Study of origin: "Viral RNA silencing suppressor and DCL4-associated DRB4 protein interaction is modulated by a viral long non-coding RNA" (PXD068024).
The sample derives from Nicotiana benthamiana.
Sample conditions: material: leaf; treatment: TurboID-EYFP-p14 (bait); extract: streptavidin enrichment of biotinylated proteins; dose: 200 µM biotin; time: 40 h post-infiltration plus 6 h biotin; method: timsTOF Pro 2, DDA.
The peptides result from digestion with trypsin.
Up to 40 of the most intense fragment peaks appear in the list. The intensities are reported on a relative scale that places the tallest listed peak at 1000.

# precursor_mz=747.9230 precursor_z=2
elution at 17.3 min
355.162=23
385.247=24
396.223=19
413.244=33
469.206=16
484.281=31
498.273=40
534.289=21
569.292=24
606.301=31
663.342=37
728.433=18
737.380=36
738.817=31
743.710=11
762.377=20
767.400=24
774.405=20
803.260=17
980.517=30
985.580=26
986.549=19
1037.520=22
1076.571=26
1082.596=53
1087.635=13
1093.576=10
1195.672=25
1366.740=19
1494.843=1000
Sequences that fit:
1) KGNLPGAENLVVQR - 90%
Mods: none
Elemental formula: C64H111N21O20
Precursor mass error: +0.0 ppm
Intensity explained: 15%
Cleavages seen: 5 of 13
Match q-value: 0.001
Stretches of unproven order: G2-N3, P5-E8, N9-V11, V12-R14
Matched peaks:
  396.223 b4-NH3
  413.244 b4
  484.281 y4-NH3
  728.433 y6
  767.400 b8
  1076.571 b11-NH3
  1082.596 y10
  1093.576 b11
  1195.672 y11
  1366.740 y13